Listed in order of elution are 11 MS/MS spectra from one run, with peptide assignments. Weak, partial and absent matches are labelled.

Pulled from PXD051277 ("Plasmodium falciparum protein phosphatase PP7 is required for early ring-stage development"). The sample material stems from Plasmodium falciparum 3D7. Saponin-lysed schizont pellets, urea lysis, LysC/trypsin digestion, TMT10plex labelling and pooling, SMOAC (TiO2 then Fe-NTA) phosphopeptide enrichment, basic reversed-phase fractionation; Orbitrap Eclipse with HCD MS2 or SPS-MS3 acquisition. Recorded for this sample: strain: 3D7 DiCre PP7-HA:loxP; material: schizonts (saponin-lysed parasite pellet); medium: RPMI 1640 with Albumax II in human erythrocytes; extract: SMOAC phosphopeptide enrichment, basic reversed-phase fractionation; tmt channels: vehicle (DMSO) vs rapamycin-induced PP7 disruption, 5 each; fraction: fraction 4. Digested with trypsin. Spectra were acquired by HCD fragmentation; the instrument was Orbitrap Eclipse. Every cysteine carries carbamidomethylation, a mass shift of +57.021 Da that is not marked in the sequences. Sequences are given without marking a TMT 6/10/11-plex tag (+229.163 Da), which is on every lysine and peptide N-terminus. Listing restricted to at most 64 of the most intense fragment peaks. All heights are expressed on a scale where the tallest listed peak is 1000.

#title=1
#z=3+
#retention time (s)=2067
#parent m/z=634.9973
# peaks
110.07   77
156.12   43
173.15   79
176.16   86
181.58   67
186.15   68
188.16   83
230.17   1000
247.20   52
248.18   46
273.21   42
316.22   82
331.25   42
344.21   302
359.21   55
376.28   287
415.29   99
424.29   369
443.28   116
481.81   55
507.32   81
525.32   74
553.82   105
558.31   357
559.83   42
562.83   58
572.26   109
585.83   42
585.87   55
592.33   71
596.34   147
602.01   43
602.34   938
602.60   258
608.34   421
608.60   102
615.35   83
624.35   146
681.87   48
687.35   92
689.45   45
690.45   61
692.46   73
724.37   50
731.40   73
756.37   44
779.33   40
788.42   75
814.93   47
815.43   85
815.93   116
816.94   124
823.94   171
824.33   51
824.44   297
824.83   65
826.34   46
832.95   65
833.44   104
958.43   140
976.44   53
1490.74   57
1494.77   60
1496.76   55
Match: NVDES[Phospho]SDNKK (confidence 95%)
Modified residues: phosphorylation on S5 | Taxon: Plasmodium falciparum
Explained peaks: {"230.17": "intact tag", "316.22": "a1+", "344.21": "b1+", "376.28": "y1+", "415.29": "a2+", "424.29": "y3++", "443.28": "b2+", "481.81": "y4++", "525.32": "y5++", "558.31": "b3+", "559.83": "y6-H3PO4++", "602.34": "precursor-H3PO4+++", "624.35": "y7-H3PO4++", "681.87": "y8-H3PO4++", "687.35": "b4+", "731.40": "y9-H3PO4++", "756.37": "b5-H3PO4+", "958.43": "b7-H3PO4+"}

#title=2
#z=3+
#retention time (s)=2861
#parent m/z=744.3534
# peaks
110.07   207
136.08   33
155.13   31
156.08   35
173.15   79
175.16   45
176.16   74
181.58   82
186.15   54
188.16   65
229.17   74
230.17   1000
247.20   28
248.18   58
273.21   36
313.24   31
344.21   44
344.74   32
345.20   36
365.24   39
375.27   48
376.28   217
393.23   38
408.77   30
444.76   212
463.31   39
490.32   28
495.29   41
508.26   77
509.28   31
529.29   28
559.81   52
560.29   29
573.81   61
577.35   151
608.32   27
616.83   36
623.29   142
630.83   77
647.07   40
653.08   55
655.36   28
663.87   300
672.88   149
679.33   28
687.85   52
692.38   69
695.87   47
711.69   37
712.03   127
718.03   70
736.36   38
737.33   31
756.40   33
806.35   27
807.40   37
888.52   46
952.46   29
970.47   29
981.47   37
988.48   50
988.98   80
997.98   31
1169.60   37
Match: YDDNS[Phospho]KYDDNSK (confidence 98%)
Modified residues: phosphorylation on S5 | Taxon: Plasmodium falciparum
Explained peaks: {"136.08": "immonium Y", "230.17": "intact tag", "365.24": "a1+", "376.28": "y1+", "393.23": "b1+", "463.31": "y2+", "508.26": "b2+", "577.35": "y3+", "623.29": "b3+", "655.36": "y7-H2O++", "692.38": "y4+", "711.69": "precursor-H3PO4+++", "737.33": "b4+", "806.35": "b5-H3PO4+", "807.40": "y5+", "952.46": "y6-H2O+", "970.47": "y6+"}

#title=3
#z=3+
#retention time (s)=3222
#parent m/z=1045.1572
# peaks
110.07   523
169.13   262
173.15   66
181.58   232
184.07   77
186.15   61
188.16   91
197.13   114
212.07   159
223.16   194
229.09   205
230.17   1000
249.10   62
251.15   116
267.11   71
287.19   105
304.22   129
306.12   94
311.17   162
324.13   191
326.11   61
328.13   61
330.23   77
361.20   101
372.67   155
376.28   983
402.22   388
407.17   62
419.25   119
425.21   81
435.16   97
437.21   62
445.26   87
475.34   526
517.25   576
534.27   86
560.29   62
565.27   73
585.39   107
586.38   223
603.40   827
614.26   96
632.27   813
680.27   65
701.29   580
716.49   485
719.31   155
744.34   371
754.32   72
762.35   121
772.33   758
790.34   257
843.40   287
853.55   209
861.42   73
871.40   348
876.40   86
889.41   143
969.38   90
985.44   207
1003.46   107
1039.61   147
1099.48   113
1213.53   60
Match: GDDDSAVNNNGSS[Phospho]PVNNQGEHIQVK (confidence 70%); alternatively GDDDSAVNNNGS[Phospho]SPVNNQGEHIQVK (confidence 25%)
The peaks do not settle the modification site.
Taxon: Plasmodium falciparum
Explained peaks for the first candidate: {"110.07": "immonium H", "169.13": "PV-CO internal", "197.13": "PV internal", "223.16": "HI-CO internal", "229.09": "NN internal", "230.17": "intact tag", "249.10": "EH-H2O internal", "251.15": "HI internal", "267.11": "EH internal", "287.19": "b1+", "306.12": "GEH-H2O internal", "311.17": "PVN internal", "324.13": "GEH internal", "376.28": "y1+", "402.22": "b2+", "425.21": "PVNN internal", "437.21": "GEHI internal", "475.34": "y2+", "517.25": "b3+", "585.39": "y3-H2O+", "586.38": "y3-NH3+", "603.40": "y3+", "614.26": "b4-H2O+", "632.27": "b4+", "701.29": "b5-H2O+", "716.49": "y4+", "719.31": "b5+", "762.35": "a6+", "772.33": "b6-H2O+", "790.34": "b6+", "853.55": "y5+", "861.42": "a7+", "871.40": "b7-H2O+", "889.41": "b7+", "985.44": "b8-H2O+", "1003.46": "b8+", "1039.61": "y7+", "1099.48": "b9-H2O+", "1213.53": "b10-H2O+"}

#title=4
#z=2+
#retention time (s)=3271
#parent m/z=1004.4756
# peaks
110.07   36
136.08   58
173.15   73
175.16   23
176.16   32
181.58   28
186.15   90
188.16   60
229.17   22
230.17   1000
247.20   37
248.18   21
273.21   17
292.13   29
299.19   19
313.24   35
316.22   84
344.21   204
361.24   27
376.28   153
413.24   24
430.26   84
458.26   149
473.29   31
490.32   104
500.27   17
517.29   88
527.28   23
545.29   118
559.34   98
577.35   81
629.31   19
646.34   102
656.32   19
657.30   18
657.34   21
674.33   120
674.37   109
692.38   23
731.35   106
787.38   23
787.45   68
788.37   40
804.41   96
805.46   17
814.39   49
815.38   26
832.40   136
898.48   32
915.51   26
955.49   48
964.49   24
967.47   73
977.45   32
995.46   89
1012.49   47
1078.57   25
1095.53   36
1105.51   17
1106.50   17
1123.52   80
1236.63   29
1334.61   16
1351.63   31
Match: NNSEGTYQLDS[Phospho]NK (confidence 99%)
Modified residues: phosphorylation on S11 | Taxon: Plasmodium falciparum
Explained peaks: {"136.08": "immonium Y", "230.17": "intact tag", "292.13": "YQ internal", "316.22": "a1+", "344.21": "b1+", "376.28": "y1+", "430.26": "a2+", "458.26": "b2+", "473.29": "y2-NH3+", "490.32": "y2+", "517.29": "a3+", "527.28": "b3-H2O+", "545.29": "b3+", "559.34": "y3-H3PO4+", "646.34": "a4+", "656.32": "b4-H2O+", "674.33": "b4+", "674.37": "y4-H3PO4+", "731.35": "b5+", "787.45": "y5-H3PO4+", "804.41": "a6+", "814.39": "b6-H2O+", "815.38": "b6-NH3+", "832.40": "b6+", "915.51": "y6-H3PO4+", "955.49": "precursor-H3PO4++", "967.47": "a7+", "977.45": "b7-H2O+", "995.46": "b7+", "1078.57": "y7-H3PO4+", "1095.53": "a8+", "1105.51": "b8-H2O+", "1106.50": "b8-NH3+", "1123.52": "b8+", "1351.63": "b10+"}

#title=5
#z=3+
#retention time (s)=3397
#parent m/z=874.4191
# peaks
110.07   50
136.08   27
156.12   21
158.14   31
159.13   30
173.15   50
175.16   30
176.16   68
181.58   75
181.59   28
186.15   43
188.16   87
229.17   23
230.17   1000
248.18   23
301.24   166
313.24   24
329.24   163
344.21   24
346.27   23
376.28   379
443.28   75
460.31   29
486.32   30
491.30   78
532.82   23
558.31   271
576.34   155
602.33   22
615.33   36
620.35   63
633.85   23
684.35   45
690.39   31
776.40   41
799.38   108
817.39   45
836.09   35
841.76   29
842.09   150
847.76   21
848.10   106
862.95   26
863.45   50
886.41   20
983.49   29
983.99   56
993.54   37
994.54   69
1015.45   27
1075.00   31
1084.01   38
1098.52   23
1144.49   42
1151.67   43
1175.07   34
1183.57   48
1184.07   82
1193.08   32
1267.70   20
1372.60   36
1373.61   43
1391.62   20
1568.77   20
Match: VNDGS[Phospho]DSEELDSSKEDK (confidence 60%); alternatively VNDGSDS[Phospho]EELDSSKEDK (confidence 40%)
The peaks do not settle the modification site.
Taxon: Plasmodium falciparum
Explained peaks for the first candidate: {"230.17": "intact tag", "301.24": "a1+", "329.24": "b1+", "376.28": "y1+", "443.28": "b2+", "491.30": "y2+", "532.82": "y5++", "558.31": "b3+", "576.34": "y6++", "602.33": "y3-H2O+", "615.33": "b4+", "620.35": "y3+", "633.85": "y7++", "684.35": "b5-H3PO4+", "690.39": "y8++", "799.38": "b6-H3PO4+", "841.76": "precursor-H3PO4+++", "862.95": "y11++", "863.45": "y11++ 13C", "886.41": "b7-H3PO4+", "983.49": "y14-H3PO4++", "983.99": "y14-H3PO4++ 13C", "1015.45": "b8-H3PO4+", "1144.49": "b9-H3PO4+", "1151.67": "y6+", "1372.60": "b11-H3PO4+", "1373.61": "b11-H3PO4+ 13C"}

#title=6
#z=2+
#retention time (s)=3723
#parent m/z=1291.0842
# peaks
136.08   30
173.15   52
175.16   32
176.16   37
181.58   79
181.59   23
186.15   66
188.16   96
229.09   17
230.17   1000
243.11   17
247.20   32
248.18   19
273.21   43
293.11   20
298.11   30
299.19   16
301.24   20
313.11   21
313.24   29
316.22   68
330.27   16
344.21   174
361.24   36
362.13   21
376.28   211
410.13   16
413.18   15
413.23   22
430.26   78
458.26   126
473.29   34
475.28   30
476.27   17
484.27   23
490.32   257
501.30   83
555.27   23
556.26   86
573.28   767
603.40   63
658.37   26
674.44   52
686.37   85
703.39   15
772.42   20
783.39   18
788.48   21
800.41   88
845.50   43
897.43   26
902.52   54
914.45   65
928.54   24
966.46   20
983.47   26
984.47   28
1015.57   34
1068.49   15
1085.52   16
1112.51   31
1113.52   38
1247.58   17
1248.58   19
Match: NNDINNSEY[Phospho]ESM[Oxidation]GNAINK (confidence 50%); alternatively NNDINNSEYES[Phospho]M[Oxidation]GNAINK (confidence 30%); alternatively NNDINNS[Phospho]EYESM[Oxidation]GNAINK (confidence 20%)
The peaks do not settle the modification site.
Taxon: Plasmodium falciparum
Explained peaks for the first candidate: {"136.08": "immonium Y", "229.09": "NN internal", "230.17": "intact tag", "243.11": "GNA internal", "316.22": "a1+", "344.21": "b1+", "376.28": "y1+", "430.26": "a2+", "458.26": "b2+", "473.29": "y2-NH3+", "490.32": "y2+", "555.27": "b3-H2O+", "556.26": "b3-NH3+", "573.28": "b3+", "603.40": "y3+", "658.37": "a4+", "674.44": "y4+", "686.37": "b4+", "772.42": "a5+", "783.39": "b5-NH3+", "788.48": "y5+", "800.41": "b5+", "845.50": "y6+", "897.43": "b6-NH3+", "914.45": "b6+", "928.54": "y7-CH4SO+", "983.47": "b7-H2O+", "984.47": "b7-H2O+ 13C", "1015.57": "y8-CH4SO+", "1112.51": "b8-H2O+", "1113.52": "b8-H2O+ 13C"}

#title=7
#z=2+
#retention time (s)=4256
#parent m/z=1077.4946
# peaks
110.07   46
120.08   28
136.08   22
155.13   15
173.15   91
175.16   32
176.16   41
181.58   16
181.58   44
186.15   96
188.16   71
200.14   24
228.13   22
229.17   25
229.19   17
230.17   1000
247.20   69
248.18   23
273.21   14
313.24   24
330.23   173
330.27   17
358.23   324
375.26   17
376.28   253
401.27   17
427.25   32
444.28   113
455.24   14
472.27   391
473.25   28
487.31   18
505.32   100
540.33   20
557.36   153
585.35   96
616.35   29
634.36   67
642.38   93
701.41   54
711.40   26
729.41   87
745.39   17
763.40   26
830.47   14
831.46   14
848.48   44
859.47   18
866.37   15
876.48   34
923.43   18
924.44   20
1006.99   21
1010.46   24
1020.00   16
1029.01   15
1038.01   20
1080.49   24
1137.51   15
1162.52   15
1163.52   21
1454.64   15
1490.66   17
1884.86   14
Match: QNIGSFT[Phospho]SSCEEEK (confidence 50%); alternatively QNIGSFTS[Phospho]SCEEEK (confidence 45%)
The peaks do not settle the modification site.
Taxon: Plasmodium falciparum
Explained peaks for the first candidate: {"120.08": "immonium F", "200.14": "NI-CO internal", "228.13": "NI internal", "230.17": "intact tag", "330.23": "a1+", "358.23": "b1+", "376.28": "y1+", "444.28": "a2+", "455.24": "b2-NH3+", "472.27": "b2+", "487.31": "y2-H2O+", "505.32": "y2+", "557.36": "a3+", "585.35": "b3+", "616.35": "y3-H2O+", "634.36": "y3+", "642.38": "b4+", "701.41": "a5+", "711.40": "b5-H2O+", "729.41": "b5+", "745.39": "y4-H2O+", "763.40": "y4+", "848.48": "a6+", "876.48": "b6+", "923.43": "y5+", "924.44": "y5+ 13C", "1010.46": "y6+"}

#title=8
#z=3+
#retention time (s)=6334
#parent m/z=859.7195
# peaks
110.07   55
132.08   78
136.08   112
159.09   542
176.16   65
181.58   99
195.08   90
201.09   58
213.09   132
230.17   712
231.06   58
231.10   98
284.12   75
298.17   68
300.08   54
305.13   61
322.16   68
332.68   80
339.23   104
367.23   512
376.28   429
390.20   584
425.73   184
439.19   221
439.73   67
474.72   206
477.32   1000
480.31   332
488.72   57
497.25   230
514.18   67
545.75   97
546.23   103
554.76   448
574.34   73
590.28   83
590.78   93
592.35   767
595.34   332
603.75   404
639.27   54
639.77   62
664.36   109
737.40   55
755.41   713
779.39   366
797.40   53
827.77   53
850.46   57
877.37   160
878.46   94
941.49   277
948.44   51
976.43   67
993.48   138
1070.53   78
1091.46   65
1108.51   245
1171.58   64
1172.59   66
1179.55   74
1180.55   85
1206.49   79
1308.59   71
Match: HIDS[Phospho]DVDDAETEWYDTK (confidence 99%)
Modified residues: phosphorylation on S4 | Taxon: Plasmodium falciparum
Explained peaks: {"110.07": "immonium H", "136.08": "immonium Y", "159.09": "immonium W", "201.09": "AE internal", "213.09": "ET-H2O internal", "230.17": "intact tag", "231.06": "DD internal", "231.10": "ET internal", "298.17": "b3++", "332.68": "b4-H3PO4++", "339.23": "a1+", "367.23": "b1+", "376.28": "y1+", "390.20": "b5-H3PO4++", "439.19": "b5++", "439.73": "b6-H3PO4++", "477.32": "y2+", "480.31": "b2+", "488.72": "b6++", "497.25": "b7-H3PO4++", "546.23": "b7++", "554.76": "b8-H3PO4++", "574.34": "y3-H2O+", "590.28": "b9-H3PO4++", "590.78": "b9-H3PO4++ 13C", "592.35": "y3+", "595.34": "b3+", "603.75": "b8++", "639.27": "b9++", "639.77": "b9++ 13C", "664.36": "b4-H3PO4+", "737.40": "y4-H2O+", "755.41": "y4+", "779.39": "b5-H3PO4+", "877.37": "b5+", "878.46": "b6-H3PO4+", "941.49": "y5+", "948.44": "a6+", "976.43": "b6+", "993.48": "b7-H3PO4+", "1070.53": "y6+", "1091.46": "b7+", "1108.51": "b8-H3PO4+", "1171.58": "y7+", "1172.59": "y7+ 13C", "1179.55": "b9-H3PO4+", "1180.55": "b9-H3PO4+ 13C", "1206.49": "b8+", "1308.59": "b10-H3PO4+"}

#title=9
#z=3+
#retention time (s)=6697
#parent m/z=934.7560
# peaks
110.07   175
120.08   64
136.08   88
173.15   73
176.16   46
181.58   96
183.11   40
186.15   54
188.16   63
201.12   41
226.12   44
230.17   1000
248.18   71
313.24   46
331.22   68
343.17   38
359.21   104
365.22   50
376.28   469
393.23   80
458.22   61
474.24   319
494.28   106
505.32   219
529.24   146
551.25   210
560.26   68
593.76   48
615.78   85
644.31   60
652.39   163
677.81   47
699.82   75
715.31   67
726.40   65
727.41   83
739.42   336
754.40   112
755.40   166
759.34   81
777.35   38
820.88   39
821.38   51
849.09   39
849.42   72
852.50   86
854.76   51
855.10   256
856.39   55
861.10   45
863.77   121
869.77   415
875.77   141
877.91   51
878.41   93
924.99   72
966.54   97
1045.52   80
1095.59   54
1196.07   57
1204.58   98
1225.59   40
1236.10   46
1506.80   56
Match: EDTS[Phospho]DRADEVS[Phospho]LENLSFEK (confidence 65%); alternatively EDT[Phospho]SDRADEVS[Phospho]LENLSFEK (confidence 35%)
The peaks do not settle the modification site.
Taxon: Plasmodium falciparum
Explained peaks for the first candidate: {"120.08": "immonium F", "230.17": "intact tag", "331.22": "a1+", "343.17": "DRA internal", "359.21": "b1+", "376.28": "y1+", "458.22": "b6-H3PO4++", "474.24": "b2+", "505.32": "y2+", "551.25": "b8-H3PO4++", "615.78": "b9-H3PO4++", "644.31": "b4-H3PO4+", "652.39": "y3+", "739.42": "y4+", "759.34": "b5-H3PO4+", "852.50": "y5+", "966.54": "y6+", "1095.59": "y7+"}

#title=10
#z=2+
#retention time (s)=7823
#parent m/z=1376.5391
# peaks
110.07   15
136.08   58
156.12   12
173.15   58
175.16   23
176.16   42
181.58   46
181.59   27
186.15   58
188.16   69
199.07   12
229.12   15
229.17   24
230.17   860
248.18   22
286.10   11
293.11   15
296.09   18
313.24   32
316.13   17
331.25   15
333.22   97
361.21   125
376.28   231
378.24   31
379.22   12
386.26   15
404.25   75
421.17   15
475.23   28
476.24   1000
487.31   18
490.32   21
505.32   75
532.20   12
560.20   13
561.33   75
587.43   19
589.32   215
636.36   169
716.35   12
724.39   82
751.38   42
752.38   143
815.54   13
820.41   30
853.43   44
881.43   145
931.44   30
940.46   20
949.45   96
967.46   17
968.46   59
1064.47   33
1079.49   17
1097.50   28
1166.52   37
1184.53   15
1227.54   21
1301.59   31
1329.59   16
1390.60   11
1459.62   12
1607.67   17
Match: MDIYESES[Phospho]YYDES[Phospho]DMEK (confidence 98%)
Modified residues: phosphorylation on S8 and phosphorylation on S13 | Taxon: Plasmodium falciparum
Explained peaks: {"136.08": "immonium Y", "229.12": "DI internal", "230.17": "intact tag", "293.11": "YE internal", "333.22": "a1+", "361.21": "b1+", "376.28": "y1+", "476.24": "b2+", "487.31": "y2-H2O+", "505.32": "y2+", "561.33": "a3+", "589.32": "b3+", "636.36": "y3+", "724.39": "a4+", "751.38": "y4+", "752.38": "b4+", "820.41": "y5-H3PO4+", "853.43": "a5+", "881.43": "b5+", "940.46": "a6+", "949.45": "y6-H3PO4+", "968.46": "b6+", "1064.47": "y7-H3PO4+", "1079.49": "b7-H2O+", "1097.50": "b7+", "1166.52": "b8-H3PO4+", "1227.54": "y8-H3PO4+", "1329.59": "b9-H3PO4+", "1390.60": "y9-H3PO4+", "1607.67": "b11-H3PO4+"}

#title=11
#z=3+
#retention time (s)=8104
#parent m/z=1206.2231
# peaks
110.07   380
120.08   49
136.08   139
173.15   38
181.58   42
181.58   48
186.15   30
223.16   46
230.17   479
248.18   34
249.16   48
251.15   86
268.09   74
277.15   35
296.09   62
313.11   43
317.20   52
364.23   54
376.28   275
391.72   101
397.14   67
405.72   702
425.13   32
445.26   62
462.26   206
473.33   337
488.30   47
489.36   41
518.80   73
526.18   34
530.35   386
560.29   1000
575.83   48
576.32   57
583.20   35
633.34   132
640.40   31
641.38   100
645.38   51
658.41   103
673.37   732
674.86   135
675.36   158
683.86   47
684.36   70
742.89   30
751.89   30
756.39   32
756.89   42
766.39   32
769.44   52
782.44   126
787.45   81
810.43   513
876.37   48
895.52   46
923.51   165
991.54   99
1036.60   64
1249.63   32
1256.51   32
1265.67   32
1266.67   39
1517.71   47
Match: SQDIHILNDT[Phospho]YLYVTS[Phospho]DEEGFEQGPK (confidence 35%); alternatively SQDIHILNDT[Phospho]YLY[Phospho]VTSDEEGFEQGPK (confidence 25%); alternatively SQDIHILNDT[Phospho]YLYVT[Phospho]SDEEGFEQGPK (confidence 25%)
The peaks do not settle the modification site.
Explained peaks for the first candidate: {"110.07": "immonium H", "120.08": "immonium F", "136.08": "immonium Y", "223.16": "IH-CO internal", "230.17": "intact tag", "249.16": "YL-CO internal", "251.15": "IH internal", "277.15": "YL internal", "317.20": "b1+", "364.23": "IHI internal", "376.28": "y1+", "405.72": "b5++", "445.26": "b2+", "462.26": "b6++", "473.33": "y2+", "518.80": "b7++", "530.35": "y3+", "560.29": "b3+", "575.83": "b8++", "576.32": "b8++ 13C", "633.34": "b9++", "640.40": "y4-H2O+", "641.38": "y4-NH3+", "645.38": "a4+", "658.41": "y4+", "673.37": "b4+", "674.86": "b10-H3PO4++", "675.36": "b10-H3PO4++ 13C", "756.39": "b11-H3PO4++", "756.89": "b11-H3PO4++ 13C", "769.44": "y5-H2O+", "782.44": "a5+", "787.45": "y5+", "810.43": "b5+", "895.52": "a6+", "923.51": "b6+", "991.54": "y7+", "1036.60": "b7+", "1249.63": "y9+", "1265.67": "b9+", "1266.67": "b9+ 13C"}